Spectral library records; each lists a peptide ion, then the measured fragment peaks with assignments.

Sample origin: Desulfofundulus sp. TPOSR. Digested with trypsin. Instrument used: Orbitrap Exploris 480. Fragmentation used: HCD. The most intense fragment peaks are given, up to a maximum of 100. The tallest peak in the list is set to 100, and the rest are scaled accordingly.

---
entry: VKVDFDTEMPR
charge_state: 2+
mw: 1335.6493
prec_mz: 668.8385
peakList:
  - [101.071, 4]
  - [104.054, 4, "immonium M"]
  - [110.072, 10]
  - [120.082, 12, "immonium F"]
  - [129.103, 100]
  - [136.076, 5]
  - [137.711, 4]
  - [143.118, 4]
  - [145.811, 4]
  - [147.114, 7]
  - [169.134, 16]
  - [171.113, 21]
  - [175.120, 11, "y(1)"]
  - [197.129, 20]
  - [199.108, 29]
  - [201.125, 4]
  - [219.151, 5]
  - [228.172, 20, "b(2)"]
  - [240.138, 5]
  - [255.144, 4, "y(2)-NH3"]
  - [256.167, 10]
  - [270.182, 5]
  - [272.173, 6, "y(2)"]
  - [280.167, 8]
  - [298.177, 27]
  - [327.242, 10, "b(3)"]
  - [335.408, 3]
  - [342.813, 3]
  - [344.200, 7]
  - [349.169, 6]
  - [403.217, 3, "y(3)"]
  - [410.209, 7]
  - [417.252, 6]
  - [440.079, 3]
  - [445.245, 8]
  - [462.252, 4]
  - [532.243, 4]
  - [559.296, 4]
  - [563.305, 5]
  - [609.807, 5]
  - [610.309, 6]
  - [618.318, 24]
  - [619.299, 30, "y(10)^2"]
  - [621.359, 10]
  - [633.306, 13, "y(5)"]
  - [650.329, 21]
  - [659.833, 6, "precursor-H2O^2"]
  - [660.334, 15]
  - [721.370, 12]
  - [748.333, 11, "y(6)"]
  - [750.406, 12]
  - [778.393, 43]
  - [875.414, 7]
  - [892.435, 67]
  - [895.403, 20, "y(7)"]
  - [897.471, 7]
  - [966.496, 5]
  - [1010.432, 46, "y(8)"]
  - [1022.489, 10]
  - [1039.504, 91]
  - [1050.474, 5]
  - [1109.499, 76, "y(9)"]
  - [1138.573, 24]
Estimated confidence: 0.99

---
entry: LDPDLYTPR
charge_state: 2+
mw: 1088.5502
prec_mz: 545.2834
peakList:
  - [101.072, 8]
  - [102.056, 7]
  - [104.053, 3]
  - [110.072, 12]
  - [120.081, 5]
  - [129.103, 29]
  - [130.087, 10]
  - [136.077, 8, "immonium Y"]
  - [147.114, 12]
  - [155.082, 5]
  - [156.077, 4]
  - [157.134, 6]
  - [158.094, 4, "y(1)-NH3"]
  - [159.077, 3]
  - [173.094, 10]
  - [173.129, 9]
  - [175.120, 18, "y(1)"]
  - [183.113, 18]
  - [185.093, 27, "DP-CO internal"]
  - [200.104, 3]
  - [201.088, 5]
  - [201.124, 41, "a(2)"]
  - [213.088, 72, "DP internal"]
  - [221.129, 5]
  - [229.119, 21, "b(2)"]
  - [251.150, 8]
  - [255.146, 9, "y(2)-NH3"]
  - [256.154, 7]
  - [271.178, 3]
  - [272.174, 16, "y(2)"]
  - [288.206, 15]
  - [326.172, 24, "b(3)"]
  - [328.115, 8, "DPD internal"]
  - [329.194, 5]
  - [352.197, 4]
  - [356.195, 8, "y(3)-NH3"]
  - [364.707, 5]
  - [373.221, 32, "y(3)"]
  - [414.248, 6]
  - [422.225, 8, "y(7)-H2O^2"]
  - [422.720, 6, "y(7)-NH3^2"]
  - [431.228, 99, "y(7)^2"]
  - [431.799, 6]
  - [443.230, 4]
  - [453.780, 4]
  - [478.595, 13]
  - [478.927, 8]
  - [480.789, 3]
  - [489.238, 5, "PDLY internal"]
  - [492.261, 3]
  - [518.274, 6, "y(4)-H2O"]
  - [528.287, 9]
  - [536.284, 82, "y(4)"]
  - [536.793, 5]
  - [585.798, 4]
  - [594.799, 3]
  - [617.348, 5]
  - [623.428, 3]
  - [640.345, 19]
  - [643.392, 9]
  - [649.370, 92, "y(5)"]
  - [668.362, 5]
  - [668.860, 8]
  - [688.351, 3]
  - [689.350, 4]
  - [708.374, 3]
  - [711.378, 14]
  - [716.889, 5]
  - [717.383, 8]
  - [724.468, 7]
  - [742.472, 3]
  - [747.384, 5]
  - [764.397, 100, "y(6)"]
  - [790.396, 7]
  - [795.513, 10]
  - [839.440, 5]
  - [843.513, 5]
  - [861.450, 82, "y(7)"]
  - [889.467, 7]
  - [898.459, 3]
  - [976.486, 8, "y(8)"]
Estimated confidence: 0.99

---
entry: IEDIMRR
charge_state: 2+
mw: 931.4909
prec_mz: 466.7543
peakList:
  - [101.072, 5]
  - [102.056, 7, "immonium E"]
  - [104.053, 6, "immonium M"]
  - [110.072, 12]
  - [112.088, 13, "immonium R-NH3"]
  - [114.684, 3]
  - [115.617, 3]
  - [120.081, 5]
  - [126.092, 5]
  - [129.103, 39]
  - [130.087, 4]
  - [143.118, 4]
  - [147.113, 4]
  - [153.406, 3]
  - [159.077, 4]
  - [161.327, 4]
  - [165.851, 3]
  - [175.120, 58, "y(1)"]
  - [187.146, 7]
  - [197.130, 4]
  - [197.164, 4]
  - [201.124, 6]
  - [203.123, 5]
  - [215.140, 36, "a(2)"]
  - [218.816, 3]
  - [226.156, 4]
  - [243.135, 22, "b(2)"]
  - [254.151, 12]
  - [272.162, 8]
  - [284.171, 5]
  - [288.141, 4]
  - [288.177, 100, "y(4)^2"]
  - [301.691, 11]
  - [314.195, 4, "y(2)-NH3"]
  - [336.682, 5, "y(5)-H2O^2"]
  - [337.181, 5, "y(5)-NH3^2"]
  - [345.691, 68, "y(5)^2"]
  - [353.160, 6]
  - [358.161, 13, "b(3)"]
  - [401.219, 4]
  - [410.212, 35, "y(6)^2"]
  - [414.220, 4]
  - [428.701, 4]
  - [429.008, 4]
  - [444.254, 4, "y(3)-H2O"]
  - [444.753, 4]
  - [445.234, 15, "y(3)-NH3"]
  - [445.742, 4]
  - [448.233, 5]
  - [448.745, 6]
  - [449.240, 10]
  - [457.259, 4]
  - [457.753, 11, "precursor-H2O^2"]
  - [458.247, 20, "precursor-NH3^2"]
  - [458.734, 10]
  - [462.260, 8, "y(3)"]
  - [516.263, 4, "DIMR internal"]
  - [557.305, 4]
  - [558.319, 12, "y(4)-NH3"]
  - [560.331, 18]
  - [561.327, 27]
  - [575.344, 5, "y(4)"]
  - [577.277, 5]
  - [630.344, 7]
  - [645.315, 5]
  - [648.348, 5]
  - [660.400, 5]
  - [663.310, 5]
  - [673.347, 52, "y(5)-NH3"]
  - [690.366, 20, "y(5)"]
  - [692.297, 18]
  - [730.400, 5]
  - [758.394, 19, "b(6)"]
  - [760.383, 3]
  - [773.487, 5]
  - [776.396, 29]
  - [784.379, 4]
  - [801.406, 7, "y(6)-H2O"]
  - [802.391, 48, "y(6)-NH3"]
  - [805.385, 23]
  - [819.420, 16, "y(6)"]
Estimated confidence: 0.90

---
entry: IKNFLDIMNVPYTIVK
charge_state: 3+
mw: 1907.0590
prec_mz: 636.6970
peakList:
  - [101.072, 6]
  - [101.331, 4]
  - [104.053, 30, "immonium M"]
  - [120.081, 38, "immonium F"]
  - [129.092, 5]
  - [129.102, 20, "y(1)-H2O"]
  - [130.087, 6, "y(1)-NH3"]
  - [147.113, 5, "y(1)"]
  - [175.119, 6]
  - [185.166, 6, "IV-CO internal"]
  - [186.125, 6]
  - [201.125, 12, "LD-CO internal"]
  - [213.160, 5, "IV internal"]
  - [217.136, 8]
  - [228.098, 8]
  - [229.121, 6, "LD internal"]
  - [233.135, 6]
  - [233.166, 42, "FL-CO internal"]
  - [246.092, 10, "MN internal"]
  - [261.161, 14, "FL internal"]
  - [282.870, 4]
  - [305.441, 5]
  - [344.162, 9, "PYT-H2O internal"]
  - [360.717, 21, "y(6)^2"]
  - [362.174, 15, "PYT internal"]
  - [375.204, 6, "NFL internal"]
  - [457.249, 10]
  - [460.314, 9, "y(4)"]
  - [475.256, 17, "PYTI internal"]
  - [490.226, 10]
  - [574.323, 7, "PYTIV internal"]
  - [582.323, 6]
  - [616.382, 12, "b(5)"]
  - [618.312, 6]
  - [623.380, 7, "y(5)"]
  - [680.354, 5]
  - [683.701, 6]
  - [710.381, 5]
  - [714.391, 5]
  - [720.431, 100, "y(6)"]
  - [731.411, 25, "b(6)"]
  - [745.420, 16]
  - [784.442, 6]
  - [784.948, 13]
  - [819.511, 7]
  - [844.494, 17, "b(7)"]
  - [858.508, 8]
  - [933.542, 23, "y(8)"]
  - [959.488, 7]
  - [975.536, 8, "b(8)"]
  - [976.505, 6]
  - [1028.022, 5]
  - [1047.573, 6]
  - [1089.578, 14, "b(9)"]
Estimated confidence: 0.99

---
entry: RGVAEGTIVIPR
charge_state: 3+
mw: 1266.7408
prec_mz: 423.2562
peakList:
  - [102.055, 5, "immonium E"]
  - [112.113, 1]
  - [113.071, 2]
  - [115.087, 1]
  - [120.081, 2]
  - [129.103, 3]
  - [130.050, 1]
  - [131.082, 3, "GT-CO internal"]
  - [136.076, 1]
  - [141.067, 2, "GT-H2O internal"]
  - [141.139, 2]
  - [158.093, 1, "y(1)-NH3"]
  - [159.077, 1, "GT internal"]
  - [169.134, 2]
  - [175.120, 12, "y(1)"]
  - [185.166, 9, "IV-CO internal"]
  - [187.145, 3]
  - [213.161, 5, "IV internal"]
  - [226.156, 3]
  - [230.150, 1]
  - [254.153, 1]
  - [255.146, 11, "y(2)-NH3"]
  - [257.144, 3, "b(5)^2"]
  - [272.173, 30, "y(2)"]
  - [285.655, 1, "b(6)^2"]
  - [299.210, 1, "y(5)^2"]
  - [304.171, 2]
  - [312.218, 1]
  - [313.178, 7]
  - [322.181, 2]
  - [327.173, 3, "b(7)-H2O^2"]
  - [336.182, 3, "b(7)^2"]
  - [349.236, 2]
  - [355.720, 5]
  - [356.238, 3]
  - [360.713, 4]
  - [361.703, 2]
  - [368.230, 2, "y(3)-NH3"]
  - [369.239, 2, "y(7)-H2O^2"]
  - [369.718, 32]
  - [383.716, 2, "b(8)-H2O^2"]
  - [384.237, 14, "b(4)"]
  - [385.257, 42, "y(3)"]
  - [417.252, 2, "precursor-H2O^3"]
  - [484.326, 100, "y(4)"]
  - [496.251, 1, "b(5)-NH3"]
  - [513.281, 17, "b(5)"]
  - [542.310, 3, "a(6)"]
  - [552.292, 1, "b(6)-H2O"]
  - [569.311, 1]
  - [570.302, 24, "b(6)"]
  - [597.410, 21, "y(5)"]
  - [599.326, 2]
  - [625.342, 1]
  - [626.334, 1]
  - [627.322, 10]
  - [643.354, 12, "a(7)"]
  - [653.340, 23, "b(7)-H2O"]
  - [671.202, 1]
  - [671.350, 39, "b(7)"]
  - [698.463, 2, "y(6)"]
  - [737.468, 1, "y(7)-H2O"]
  - [738.435, 2]
  - [740.409, 1]
  - [755.483, 2, "y(7)"]
  - [756.444, 8, "a(8)"]
  - [766.425, 5, "b(8)-H2O"]
  - [784.436, 11, "b(8)"]
  - [855.504, 2, "a(9)"]
  - [865.496, 3, "b(9)-H2O"]
  - [883.512, 3, "b(9)"]
Estimated confidence: 0.99

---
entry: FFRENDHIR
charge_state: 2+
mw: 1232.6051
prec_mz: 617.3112
peakList:
  - [110.072, 6, "immonium H"]
  - [112.087, 3, "immonium R-NH3"]
  - [113.071, 4]
  - [115.087, 3]
  - [116.070, 1]
  - [120.081, 23, "immonium F"]
  - [129.103, 3]
  - [150.776, 1]
  - [154.335, 2]
  - [157.109, 2, "y(1)-H2O"]
  - [158.092, 3, "y(1)-NH3"]
  - [175.120, 43, "y(1)"]
  - [175.139, 2]
  - [223.158, 1, "HI-CO internal"]
  - [227.673, 1]
  - [251.151, 2, "HI internal"]
  - [267.151, 13, "a(2)"]
  - [271.178, 3, "y(2)-NH3"]
  - [287.151, 1]
  - [288.205, 5, "y(2)"]
  - [295.146, 5, "b(2)"]
  - [390.224, 2]
  - [408.236, 4, "y(3)-NH3"]
  - [425.264, 93, "y(3)"]
  - [434.214, 2, "b(3)-NH3"]
  - [451.244, 5, "b(3)"]
  - [453.219, 1]
  - [459.716, 19]
  - [461.727, 5, "y(7)-NH3^2"]
  - [465.199, 1, "b(7)-NH3^2"]
  - [470.240, 5, "y(7)^2"]
  - [473.713, 18, "b(7)^2"]
  - [498.194, 2]
  - [502.280, 2]
  - [505.254, 1]
  - [507.250, 2]
  - [516.257, 2]
  - [522.275, 2, "y(4)-H2O"]
  - [523.256, 2, "y(4)-NH3"]
  - [526.251, 1]
  - [526.751, 3]
  - [530.254, 7, "b(8)^2"]
  - [535.263, 9, "y(8)-NH3^2"]
  - [538.770, 2]
  - [539.265, 1]
  - [540.287, 3, "y(4)"]
  - [543.773, 5, "y(8)^2"]
  - [552.285, 1]
  - [578.291, 3]
  - [580.292, 2, "b(4)"]
  - [587.295, 13]
  - [591.280, 3]
  - [596.297, 3]
  - [597.314, 2]
  - [599.793, 14]
  - [600.287, 12]
  - [608.306, 30, "precursor-H2O^2"]
  - [608.801, 71, "precursor-NH3^2"]
  - [633.337, 2]
  - [637.297, 2, "y(5)-NH3"]
  - [654.337, 8, "y(5)"]
  - [694.327, 2, "b(5)"]
  - [711.358, 3]
  - [713.331, 1]
  - [737.374, 7]
  - [765.362, 5, "y(6)-H2O"]
  - [774.320, 1]
  - [783.376, 15, "y(6)"]
  - [792.330, 2, "b(6)-NH3"]
  - [809.361, 100, "b(6)"]
  - [809.522, 1]
  - [809.566, 2]
  - [810.187, 2]
  - [897.457, 2]
  - [922.450, 13, "y(7)-NH3"]
  - [928.412, 2, "b(7)-H2O"]
  - [929.390, 2, "b(7)-NH3"]
  - [930.422, 1]
  - [946.422, 19, "b(7)"]
  - [1026.509, 1]
  - [1031.510, 10, "a(8)"]
  - [1059.507, 13, "b(8)"]
  - [1069.519, 7, "y(8)-NH3"]
  - [1070.503, 2]
  - [1076.535, 5]
  - [1077.528, 5]
Estimated confidence: 0.99